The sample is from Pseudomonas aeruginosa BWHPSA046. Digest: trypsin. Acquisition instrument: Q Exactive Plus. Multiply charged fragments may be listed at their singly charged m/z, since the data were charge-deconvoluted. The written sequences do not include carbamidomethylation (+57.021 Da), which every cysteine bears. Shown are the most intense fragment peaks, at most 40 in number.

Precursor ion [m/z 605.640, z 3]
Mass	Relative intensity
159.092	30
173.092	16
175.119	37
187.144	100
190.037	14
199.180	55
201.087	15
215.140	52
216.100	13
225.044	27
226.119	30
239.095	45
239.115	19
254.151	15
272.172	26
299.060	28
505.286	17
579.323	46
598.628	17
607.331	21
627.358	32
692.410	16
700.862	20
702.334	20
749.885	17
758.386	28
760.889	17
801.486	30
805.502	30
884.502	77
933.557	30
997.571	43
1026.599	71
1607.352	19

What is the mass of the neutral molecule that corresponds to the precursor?
The m/z less the proton mass (1.00728), all multiplied by 3, is 1813.898 Da.

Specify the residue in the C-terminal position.
Arginine, R.

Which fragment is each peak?
175.119 y1
579.323 y5
692.410 y6
805.502 y7
933.557 y8
700.862 y13++
758.386 y14++
201.087 b2
505.286 y4-NH3
173.092 a2

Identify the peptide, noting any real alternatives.
EAVDTGDGHQLLGVFTR
Match probability: 99%

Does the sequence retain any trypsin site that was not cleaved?
Count: 0.